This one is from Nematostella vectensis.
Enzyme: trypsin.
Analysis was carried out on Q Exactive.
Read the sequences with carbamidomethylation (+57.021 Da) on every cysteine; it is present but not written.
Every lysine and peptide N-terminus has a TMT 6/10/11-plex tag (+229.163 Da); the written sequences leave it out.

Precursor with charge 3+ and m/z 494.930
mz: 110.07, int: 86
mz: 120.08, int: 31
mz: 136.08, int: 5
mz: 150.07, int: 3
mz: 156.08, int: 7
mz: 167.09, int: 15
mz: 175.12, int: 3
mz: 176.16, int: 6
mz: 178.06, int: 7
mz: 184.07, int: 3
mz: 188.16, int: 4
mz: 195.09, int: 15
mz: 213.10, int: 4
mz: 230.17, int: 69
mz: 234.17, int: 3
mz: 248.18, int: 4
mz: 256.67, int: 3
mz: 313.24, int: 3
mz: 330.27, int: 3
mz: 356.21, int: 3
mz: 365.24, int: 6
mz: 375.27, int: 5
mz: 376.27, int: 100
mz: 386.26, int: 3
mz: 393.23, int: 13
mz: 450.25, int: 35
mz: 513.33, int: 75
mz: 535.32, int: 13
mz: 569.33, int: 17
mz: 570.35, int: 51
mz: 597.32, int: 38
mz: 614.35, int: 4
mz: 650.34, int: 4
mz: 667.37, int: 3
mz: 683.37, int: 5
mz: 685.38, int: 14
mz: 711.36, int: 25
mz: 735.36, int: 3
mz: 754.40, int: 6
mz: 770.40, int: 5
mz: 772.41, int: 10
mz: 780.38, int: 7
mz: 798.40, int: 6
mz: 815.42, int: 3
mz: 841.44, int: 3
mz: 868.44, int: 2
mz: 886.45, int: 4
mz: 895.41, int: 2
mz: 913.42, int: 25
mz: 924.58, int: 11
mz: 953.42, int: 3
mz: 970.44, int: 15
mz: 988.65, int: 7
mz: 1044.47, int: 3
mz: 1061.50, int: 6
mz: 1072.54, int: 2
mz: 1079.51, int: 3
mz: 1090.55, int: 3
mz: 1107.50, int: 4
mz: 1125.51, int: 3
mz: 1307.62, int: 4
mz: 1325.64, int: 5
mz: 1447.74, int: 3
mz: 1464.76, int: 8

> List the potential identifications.
YGFNSDGHK 0.99

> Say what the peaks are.
imm H (110.07) | imm F (120.08) | imm Y (136.08) | int. GH-28 (167.09) | int. GH (195.09) | whole tag (230.17) | a1 (365.24) | y1 (376.27) | b1 (393.23) | b2 (450.25) | y2 (513.33) | a3 (569.33) | y3 (570.35) | b3 (597.32) | y4-18 (667.37) | a4 (683.37) | y4 (685.38) | b4 (711.36) | y5-18 (754.40) | a5 (770.40) | y5 (772.41) | b5-18 (780.38) | b5 (798.40) | y6-18 (868.44) | y6 (886.45) | b6-18 (895.41) | b6 (913.42) | b7-17 (953.42) | b7 (970.44) | y8-18 (1072.54) | a8 (1079.51) | y8 (1090.55) | b8 (1107.50)